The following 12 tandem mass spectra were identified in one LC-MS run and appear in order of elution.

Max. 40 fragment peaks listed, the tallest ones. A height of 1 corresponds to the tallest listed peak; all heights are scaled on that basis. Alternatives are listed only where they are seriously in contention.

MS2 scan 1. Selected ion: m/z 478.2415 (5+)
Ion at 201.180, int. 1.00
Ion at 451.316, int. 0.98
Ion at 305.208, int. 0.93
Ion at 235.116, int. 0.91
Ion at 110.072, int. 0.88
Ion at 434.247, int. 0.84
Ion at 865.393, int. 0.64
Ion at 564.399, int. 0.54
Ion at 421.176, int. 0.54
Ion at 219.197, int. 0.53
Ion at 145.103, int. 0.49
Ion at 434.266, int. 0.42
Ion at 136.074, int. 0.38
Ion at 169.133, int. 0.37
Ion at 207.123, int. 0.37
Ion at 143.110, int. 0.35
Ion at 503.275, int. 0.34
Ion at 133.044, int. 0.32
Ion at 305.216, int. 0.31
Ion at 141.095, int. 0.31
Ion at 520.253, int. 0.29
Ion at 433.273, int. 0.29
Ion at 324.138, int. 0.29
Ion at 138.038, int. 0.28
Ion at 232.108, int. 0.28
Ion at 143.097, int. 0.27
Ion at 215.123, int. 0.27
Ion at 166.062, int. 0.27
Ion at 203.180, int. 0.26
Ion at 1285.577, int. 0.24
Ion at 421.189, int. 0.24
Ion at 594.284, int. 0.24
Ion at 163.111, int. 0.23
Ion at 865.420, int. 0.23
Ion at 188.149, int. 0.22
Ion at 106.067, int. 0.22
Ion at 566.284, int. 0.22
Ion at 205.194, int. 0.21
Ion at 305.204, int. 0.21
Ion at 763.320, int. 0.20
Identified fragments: 451.316: y1+, 564.399: y2+, 434.247: b1+, 594.284: b2+, 865.393: b5+, 1285.577: b9+, 566.284: a2+, 110.072: H immonium, 133.044: C(cam) immonium
Candidate: (+304.21)-EC(+57.02)VGDPHADVENPVLK(+304.21) (90%)

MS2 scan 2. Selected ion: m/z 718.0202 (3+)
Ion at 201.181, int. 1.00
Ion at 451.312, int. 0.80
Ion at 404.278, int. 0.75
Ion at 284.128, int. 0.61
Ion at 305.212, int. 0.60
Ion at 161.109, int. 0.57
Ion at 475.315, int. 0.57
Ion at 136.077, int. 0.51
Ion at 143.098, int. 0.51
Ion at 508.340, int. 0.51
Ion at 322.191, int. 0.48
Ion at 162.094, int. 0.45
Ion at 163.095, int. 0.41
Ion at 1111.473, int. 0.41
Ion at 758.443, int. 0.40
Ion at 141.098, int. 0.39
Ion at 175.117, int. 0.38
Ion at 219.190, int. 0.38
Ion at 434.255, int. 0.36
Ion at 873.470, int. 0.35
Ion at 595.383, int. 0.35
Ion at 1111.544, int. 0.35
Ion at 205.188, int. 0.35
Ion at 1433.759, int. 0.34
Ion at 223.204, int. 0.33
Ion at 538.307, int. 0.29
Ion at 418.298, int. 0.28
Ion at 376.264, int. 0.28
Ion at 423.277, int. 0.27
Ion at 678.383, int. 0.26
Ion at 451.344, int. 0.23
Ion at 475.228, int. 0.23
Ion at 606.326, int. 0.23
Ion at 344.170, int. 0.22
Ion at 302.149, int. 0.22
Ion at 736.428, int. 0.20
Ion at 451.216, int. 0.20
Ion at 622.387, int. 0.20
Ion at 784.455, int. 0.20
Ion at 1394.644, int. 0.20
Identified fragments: 451.312: y1+, 508.340: y2+, 595.383: y3+, 758.443: y4+, 873.470: y5+, 404.278: b1+, 475.315: b2+, 622.387: b3+, 1394.644: b11+, 136.077: Y immonium, 305.212: whole tag
Candidate: (+304.21)-VAFGDDSDPADYSGK(+304.21) (99%)

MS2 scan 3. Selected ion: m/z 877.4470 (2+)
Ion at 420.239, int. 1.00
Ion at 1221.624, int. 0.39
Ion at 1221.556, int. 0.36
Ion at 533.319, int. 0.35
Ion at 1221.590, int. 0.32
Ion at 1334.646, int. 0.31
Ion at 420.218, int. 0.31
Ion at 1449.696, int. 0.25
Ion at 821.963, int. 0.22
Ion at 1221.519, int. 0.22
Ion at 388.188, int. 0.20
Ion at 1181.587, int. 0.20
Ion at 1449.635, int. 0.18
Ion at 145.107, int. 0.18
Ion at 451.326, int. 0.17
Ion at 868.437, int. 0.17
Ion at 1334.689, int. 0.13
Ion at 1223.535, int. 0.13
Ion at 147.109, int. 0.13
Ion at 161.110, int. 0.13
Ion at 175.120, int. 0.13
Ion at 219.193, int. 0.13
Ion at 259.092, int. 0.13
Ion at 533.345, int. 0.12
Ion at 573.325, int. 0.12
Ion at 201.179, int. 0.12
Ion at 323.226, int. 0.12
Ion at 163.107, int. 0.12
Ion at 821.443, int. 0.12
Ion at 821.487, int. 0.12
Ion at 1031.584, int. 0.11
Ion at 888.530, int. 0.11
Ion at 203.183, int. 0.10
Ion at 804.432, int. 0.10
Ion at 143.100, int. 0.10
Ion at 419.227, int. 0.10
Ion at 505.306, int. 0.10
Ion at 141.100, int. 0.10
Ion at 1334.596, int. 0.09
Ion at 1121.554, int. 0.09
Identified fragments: 175.120: y1+, 1221.556: y12+, 1334.646: y13+, 420.239: b1+, 533.319: b2+, 1031.584: b8+, 868.437: precursor-H2O++
Candidate: (+304.21)-DLPGSSGIMQTMGR (90%)

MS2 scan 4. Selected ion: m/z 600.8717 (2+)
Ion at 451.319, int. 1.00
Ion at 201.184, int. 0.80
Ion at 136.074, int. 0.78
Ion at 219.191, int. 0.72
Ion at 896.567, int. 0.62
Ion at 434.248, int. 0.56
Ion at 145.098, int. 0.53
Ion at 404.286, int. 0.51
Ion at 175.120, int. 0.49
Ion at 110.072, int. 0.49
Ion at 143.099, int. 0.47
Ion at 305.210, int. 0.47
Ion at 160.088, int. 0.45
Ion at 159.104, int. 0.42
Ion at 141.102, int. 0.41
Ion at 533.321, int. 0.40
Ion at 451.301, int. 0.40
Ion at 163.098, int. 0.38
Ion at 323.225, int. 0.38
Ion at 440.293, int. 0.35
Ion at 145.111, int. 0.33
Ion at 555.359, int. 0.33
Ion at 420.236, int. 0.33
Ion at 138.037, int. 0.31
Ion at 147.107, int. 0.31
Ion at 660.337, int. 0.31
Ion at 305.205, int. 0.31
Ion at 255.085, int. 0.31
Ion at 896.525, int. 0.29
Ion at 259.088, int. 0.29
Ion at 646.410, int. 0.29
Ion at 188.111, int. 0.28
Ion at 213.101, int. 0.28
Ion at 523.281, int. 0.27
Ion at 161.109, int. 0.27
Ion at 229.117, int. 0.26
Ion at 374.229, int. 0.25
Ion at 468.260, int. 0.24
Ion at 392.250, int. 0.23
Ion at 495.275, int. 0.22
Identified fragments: 175.120: y1+, 555.359: y5+, 434.248: b1+, 533.321: b2+, 646.410: b3+, 440.293: y4-H2O+, 305.210: whole tag
Candidate: (+304.21)-EVLPAVLR (90%)

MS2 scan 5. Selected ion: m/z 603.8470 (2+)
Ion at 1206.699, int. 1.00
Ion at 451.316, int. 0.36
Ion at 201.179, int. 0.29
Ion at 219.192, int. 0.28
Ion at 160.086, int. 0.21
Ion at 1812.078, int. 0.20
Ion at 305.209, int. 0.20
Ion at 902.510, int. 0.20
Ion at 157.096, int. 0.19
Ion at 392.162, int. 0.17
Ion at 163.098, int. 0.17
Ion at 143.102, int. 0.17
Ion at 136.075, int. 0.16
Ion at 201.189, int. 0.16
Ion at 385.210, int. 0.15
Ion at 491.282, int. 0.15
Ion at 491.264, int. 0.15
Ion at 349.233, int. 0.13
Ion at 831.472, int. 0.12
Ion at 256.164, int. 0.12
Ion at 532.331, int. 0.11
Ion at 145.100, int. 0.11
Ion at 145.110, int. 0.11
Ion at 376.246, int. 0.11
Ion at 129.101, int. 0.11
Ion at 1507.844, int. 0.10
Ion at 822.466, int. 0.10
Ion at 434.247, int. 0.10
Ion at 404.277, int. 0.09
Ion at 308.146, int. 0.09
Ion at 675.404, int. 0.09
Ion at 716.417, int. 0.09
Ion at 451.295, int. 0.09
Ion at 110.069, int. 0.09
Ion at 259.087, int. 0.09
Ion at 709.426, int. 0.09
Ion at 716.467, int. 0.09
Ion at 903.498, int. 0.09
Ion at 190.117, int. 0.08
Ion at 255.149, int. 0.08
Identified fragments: 532.331: y4+, 831.472: y7+, 376.246: b1+, 491.282: b2+, 675.404: b4+, 822.466: b5+, 255.149: y2-NH3+
Candidate: (+304.21)-ADALFIPR (90%)

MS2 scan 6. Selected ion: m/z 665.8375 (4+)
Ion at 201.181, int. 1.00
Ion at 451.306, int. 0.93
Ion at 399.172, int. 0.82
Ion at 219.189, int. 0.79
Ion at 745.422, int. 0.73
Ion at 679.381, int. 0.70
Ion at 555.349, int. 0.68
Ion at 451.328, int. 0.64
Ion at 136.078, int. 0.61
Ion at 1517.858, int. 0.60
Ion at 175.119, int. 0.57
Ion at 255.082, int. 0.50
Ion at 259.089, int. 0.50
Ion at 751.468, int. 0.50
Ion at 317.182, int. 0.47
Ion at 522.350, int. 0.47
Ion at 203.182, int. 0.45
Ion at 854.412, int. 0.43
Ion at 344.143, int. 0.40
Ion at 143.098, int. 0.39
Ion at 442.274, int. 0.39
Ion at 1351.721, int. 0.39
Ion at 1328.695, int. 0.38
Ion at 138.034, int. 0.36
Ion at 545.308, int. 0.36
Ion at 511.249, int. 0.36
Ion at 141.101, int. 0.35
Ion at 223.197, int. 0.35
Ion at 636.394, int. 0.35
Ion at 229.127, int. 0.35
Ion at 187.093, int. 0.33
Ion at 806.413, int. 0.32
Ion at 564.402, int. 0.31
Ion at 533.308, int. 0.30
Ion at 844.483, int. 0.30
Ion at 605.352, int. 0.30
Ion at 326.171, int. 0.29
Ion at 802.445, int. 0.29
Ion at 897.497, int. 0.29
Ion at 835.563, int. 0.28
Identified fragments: 175.119: y1+, 545.308: y5+, 745.422: y7+, 844.483: y8+, 442.274: b1+, 555.349: b2+, 751.468: b4+
Candidate: (+304.21)-HIPVINDDSGM(+15.99)IGM(+15.99)VSIGDVVR (90%)

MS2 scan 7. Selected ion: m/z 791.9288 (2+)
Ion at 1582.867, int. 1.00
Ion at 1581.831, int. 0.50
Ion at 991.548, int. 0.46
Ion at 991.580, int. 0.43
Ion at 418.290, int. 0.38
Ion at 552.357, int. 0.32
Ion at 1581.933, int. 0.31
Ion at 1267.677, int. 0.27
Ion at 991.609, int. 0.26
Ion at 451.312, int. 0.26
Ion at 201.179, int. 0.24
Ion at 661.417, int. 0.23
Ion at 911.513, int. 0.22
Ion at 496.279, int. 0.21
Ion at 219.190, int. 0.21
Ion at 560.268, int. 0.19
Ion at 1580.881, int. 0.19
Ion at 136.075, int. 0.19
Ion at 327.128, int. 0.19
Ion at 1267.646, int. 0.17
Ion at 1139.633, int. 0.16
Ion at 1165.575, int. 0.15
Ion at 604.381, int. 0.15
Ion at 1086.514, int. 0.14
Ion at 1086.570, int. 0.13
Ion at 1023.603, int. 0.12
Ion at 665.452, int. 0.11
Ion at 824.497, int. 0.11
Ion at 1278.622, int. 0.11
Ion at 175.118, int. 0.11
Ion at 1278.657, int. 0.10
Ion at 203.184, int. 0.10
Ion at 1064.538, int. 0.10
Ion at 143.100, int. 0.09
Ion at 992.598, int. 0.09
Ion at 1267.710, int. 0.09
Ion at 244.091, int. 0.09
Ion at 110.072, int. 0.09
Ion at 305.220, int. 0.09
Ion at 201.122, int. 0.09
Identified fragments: 175.118: y1+, 560.268: y5+, 1064.538: y9+, 1165.575: y10+, 418.290: b1+, 1023.603: b6+, 1582.867: precursor+, 136.075: Y immonium
Candidate: (+304.21)-LTYILDGDNVR (90%)

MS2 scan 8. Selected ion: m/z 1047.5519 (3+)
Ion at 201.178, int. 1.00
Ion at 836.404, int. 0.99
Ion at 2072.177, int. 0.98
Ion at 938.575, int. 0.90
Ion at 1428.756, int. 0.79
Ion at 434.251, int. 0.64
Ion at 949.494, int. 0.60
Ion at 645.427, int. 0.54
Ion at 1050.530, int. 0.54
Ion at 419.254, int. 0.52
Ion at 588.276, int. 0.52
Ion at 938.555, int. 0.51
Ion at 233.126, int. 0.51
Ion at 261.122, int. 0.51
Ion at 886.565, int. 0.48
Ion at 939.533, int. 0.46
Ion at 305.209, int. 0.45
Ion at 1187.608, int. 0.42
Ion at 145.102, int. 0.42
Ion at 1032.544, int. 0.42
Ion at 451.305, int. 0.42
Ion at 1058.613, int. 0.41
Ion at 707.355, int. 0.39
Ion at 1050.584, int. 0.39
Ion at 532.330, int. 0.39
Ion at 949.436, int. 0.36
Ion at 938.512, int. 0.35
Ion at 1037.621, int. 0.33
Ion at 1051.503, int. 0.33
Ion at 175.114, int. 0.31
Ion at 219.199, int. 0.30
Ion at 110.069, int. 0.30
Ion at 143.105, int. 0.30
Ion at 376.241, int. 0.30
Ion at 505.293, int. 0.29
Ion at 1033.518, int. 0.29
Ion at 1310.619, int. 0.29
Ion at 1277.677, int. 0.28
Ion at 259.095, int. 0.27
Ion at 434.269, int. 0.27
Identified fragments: 938.555: y5+, 1277.677: y8+, 434.251: b1+, 505.293: b2+, 707.355: b4+, 836.404: b5+, 949.494: b6+, 1050.530: b7+, 1310.619: b9+, 1058.613: y6-NH3+, 588.276: int(PYAQQ), 110.069: H immonium
Candidate: (+304.21)-EASDELTPYAQQLLDSHPYLNK(+304.21) (90%)

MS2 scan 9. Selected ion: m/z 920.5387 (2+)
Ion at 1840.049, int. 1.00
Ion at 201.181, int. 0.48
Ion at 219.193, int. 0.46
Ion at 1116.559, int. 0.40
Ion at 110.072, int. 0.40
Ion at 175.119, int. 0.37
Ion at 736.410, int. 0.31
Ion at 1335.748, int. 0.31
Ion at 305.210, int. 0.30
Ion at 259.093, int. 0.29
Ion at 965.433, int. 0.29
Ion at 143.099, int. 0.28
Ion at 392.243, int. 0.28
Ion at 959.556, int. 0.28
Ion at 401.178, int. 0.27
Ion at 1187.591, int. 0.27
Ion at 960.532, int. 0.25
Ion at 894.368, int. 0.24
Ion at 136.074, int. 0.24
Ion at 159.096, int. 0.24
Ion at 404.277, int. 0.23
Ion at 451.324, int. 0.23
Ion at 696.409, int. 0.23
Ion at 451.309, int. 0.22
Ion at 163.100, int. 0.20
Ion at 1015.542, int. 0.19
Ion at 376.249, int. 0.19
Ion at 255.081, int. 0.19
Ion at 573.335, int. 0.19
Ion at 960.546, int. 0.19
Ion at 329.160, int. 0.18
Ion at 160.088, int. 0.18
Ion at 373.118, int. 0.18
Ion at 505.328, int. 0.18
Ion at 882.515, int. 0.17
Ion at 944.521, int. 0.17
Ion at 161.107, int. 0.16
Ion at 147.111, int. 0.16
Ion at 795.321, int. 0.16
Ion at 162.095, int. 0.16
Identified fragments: 175.119: y1+, 1335.748: y12+, 392.243: b1+, 505.328: b2+, 882.515: b5+, 136.074: Y immonium, 305.210: whole tag
Candidate: (+304.21)-SITYITGSQLLALR (90%)

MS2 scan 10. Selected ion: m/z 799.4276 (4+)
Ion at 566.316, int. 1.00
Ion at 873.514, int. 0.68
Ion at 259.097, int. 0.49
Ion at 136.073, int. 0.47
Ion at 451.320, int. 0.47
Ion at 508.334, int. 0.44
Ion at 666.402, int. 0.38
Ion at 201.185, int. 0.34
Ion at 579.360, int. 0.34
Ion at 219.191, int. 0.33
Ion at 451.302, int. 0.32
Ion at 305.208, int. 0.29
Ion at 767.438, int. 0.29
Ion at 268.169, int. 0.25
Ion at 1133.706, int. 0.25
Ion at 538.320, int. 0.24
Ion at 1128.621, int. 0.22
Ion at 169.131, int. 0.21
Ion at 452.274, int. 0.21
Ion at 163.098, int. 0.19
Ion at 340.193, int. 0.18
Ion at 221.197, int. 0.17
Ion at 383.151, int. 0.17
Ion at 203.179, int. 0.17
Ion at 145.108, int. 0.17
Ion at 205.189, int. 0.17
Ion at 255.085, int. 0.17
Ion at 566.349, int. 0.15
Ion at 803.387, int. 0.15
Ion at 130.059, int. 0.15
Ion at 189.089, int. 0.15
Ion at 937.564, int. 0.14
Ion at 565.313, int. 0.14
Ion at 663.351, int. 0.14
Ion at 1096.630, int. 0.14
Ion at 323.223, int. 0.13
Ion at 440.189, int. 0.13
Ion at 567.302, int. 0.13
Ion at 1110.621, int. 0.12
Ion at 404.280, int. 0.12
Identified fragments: 451.320: y1+, 508.334: y2+, 579.360: y3+, 666.402: y4+, 767.438: y5+, 937.564: y7+, 452.274: b1+, 566.316: b2+, 873.514: b5+, 1128.621: b8+, 1110.621: b8-H2O+, 538.320: a2+, 136.073: Y immonium, 305.208: whole tag
Candidate: (+304.21)-FNPPLPTGYYGNAFAFPVAVTSAGK(+304.21) (90%)

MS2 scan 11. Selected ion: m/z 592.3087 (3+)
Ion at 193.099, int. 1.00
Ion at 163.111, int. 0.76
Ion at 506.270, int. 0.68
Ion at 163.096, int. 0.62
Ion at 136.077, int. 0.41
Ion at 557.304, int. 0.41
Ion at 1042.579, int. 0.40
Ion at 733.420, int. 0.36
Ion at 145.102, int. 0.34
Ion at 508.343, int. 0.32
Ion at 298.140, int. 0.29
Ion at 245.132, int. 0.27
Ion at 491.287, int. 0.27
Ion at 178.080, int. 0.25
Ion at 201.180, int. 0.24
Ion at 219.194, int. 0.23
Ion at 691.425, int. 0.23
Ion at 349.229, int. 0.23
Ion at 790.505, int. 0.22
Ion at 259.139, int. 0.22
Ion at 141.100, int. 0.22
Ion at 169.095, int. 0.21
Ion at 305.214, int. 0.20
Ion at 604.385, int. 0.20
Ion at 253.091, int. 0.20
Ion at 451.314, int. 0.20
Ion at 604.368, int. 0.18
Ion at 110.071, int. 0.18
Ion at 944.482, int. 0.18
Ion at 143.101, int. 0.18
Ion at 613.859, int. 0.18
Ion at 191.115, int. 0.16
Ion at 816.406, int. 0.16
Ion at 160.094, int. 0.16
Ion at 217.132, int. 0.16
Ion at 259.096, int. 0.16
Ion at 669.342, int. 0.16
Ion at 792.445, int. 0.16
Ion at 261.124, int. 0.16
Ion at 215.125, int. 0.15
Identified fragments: 506.270: y4+, 669.342: y5+, 816.406: y6+, 491.287: b1+, 604.368: b2+, 136.077: Y immonium
Candidate: (+304.21)-WIQVGAFYPFSR (90%)

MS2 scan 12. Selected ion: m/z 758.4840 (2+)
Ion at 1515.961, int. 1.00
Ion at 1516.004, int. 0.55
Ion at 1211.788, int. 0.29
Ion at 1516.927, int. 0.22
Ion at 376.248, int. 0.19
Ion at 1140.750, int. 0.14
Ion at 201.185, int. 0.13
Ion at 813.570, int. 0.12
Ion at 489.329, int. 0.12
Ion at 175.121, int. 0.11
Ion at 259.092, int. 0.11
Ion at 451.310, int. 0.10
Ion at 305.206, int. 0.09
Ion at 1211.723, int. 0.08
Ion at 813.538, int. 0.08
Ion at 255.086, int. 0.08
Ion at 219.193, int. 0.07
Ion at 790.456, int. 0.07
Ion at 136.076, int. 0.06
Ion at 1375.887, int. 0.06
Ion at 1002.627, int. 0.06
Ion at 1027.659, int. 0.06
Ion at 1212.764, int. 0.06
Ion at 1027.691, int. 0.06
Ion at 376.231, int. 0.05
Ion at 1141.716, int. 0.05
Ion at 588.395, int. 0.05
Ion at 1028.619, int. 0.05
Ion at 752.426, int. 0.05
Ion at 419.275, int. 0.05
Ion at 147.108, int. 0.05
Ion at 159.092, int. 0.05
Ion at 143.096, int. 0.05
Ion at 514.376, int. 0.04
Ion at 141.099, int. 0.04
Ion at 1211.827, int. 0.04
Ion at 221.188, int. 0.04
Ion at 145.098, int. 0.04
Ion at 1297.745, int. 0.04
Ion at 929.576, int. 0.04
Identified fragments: 175.121: y1+, 514.376: y4+, 813.570: y7+, 1027.659: y9+, 1140.750: y10+, 376.248: b1+, 489.329: b2+, 588.395: b3+, 790.456: b5+, 1002.627: b7+
Candidate: (+304.21)-AIVDSIVILIR (99%)

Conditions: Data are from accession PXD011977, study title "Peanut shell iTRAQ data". The sample was taken from Arachis hypogaea. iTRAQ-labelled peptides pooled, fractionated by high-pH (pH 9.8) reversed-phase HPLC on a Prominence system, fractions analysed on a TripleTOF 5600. Conditions of this sample: run type: fraction series; material: shell; extract: high-pH reversed-phase peptide fraction; itraq channels: mixed treatment conditions. For digestion, trypsin was used. The mass spectrometer was TripleTOF 5600.